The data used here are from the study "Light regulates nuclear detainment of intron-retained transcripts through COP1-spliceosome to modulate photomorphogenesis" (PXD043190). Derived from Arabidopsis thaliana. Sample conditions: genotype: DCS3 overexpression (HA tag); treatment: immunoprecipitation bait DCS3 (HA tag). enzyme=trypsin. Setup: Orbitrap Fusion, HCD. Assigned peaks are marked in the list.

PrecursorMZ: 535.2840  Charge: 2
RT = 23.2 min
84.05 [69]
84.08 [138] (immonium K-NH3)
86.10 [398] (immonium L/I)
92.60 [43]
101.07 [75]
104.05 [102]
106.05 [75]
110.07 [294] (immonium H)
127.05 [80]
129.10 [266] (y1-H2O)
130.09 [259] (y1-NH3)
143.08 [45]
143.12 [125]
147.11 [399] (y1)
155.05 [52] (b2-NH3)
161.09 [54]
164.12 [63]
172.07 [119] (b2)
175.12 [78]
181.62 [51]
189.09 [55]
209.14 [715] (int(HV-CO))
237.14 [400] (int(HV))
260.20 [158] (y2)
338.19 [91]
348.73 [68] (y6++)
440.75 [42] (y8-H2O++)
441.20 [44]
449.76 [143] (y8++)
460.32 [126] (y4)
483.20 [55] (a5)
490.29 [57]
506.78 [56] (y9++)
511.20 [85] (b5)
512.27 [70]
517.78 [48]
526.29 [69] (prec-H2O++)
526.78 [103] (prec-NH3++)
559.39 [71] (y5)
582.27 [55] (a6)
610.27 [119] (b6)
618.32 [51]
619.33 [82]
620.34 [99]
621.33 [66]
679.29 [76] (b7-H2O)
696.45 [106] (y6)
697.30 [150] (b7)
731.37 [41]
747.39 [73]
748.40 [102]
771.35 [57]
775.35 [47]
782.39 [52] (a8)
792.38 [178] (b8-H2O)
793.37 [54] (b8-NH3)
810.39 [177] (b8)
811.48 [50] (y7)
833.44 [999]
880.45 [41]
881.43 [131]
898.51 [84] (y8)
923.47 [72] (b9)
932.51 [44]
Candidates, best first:
* GNSDHVSIIK: confident
Molecular formula: C45H76N14O16
Monoisotopic mass: 1068.5564 Da
Intensity explained: 63%
Backbone bonds with an ion: 9 of 9
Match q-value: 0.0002
Precursor neutral mass: 1068.553 Da
Residues the ladder does not order: none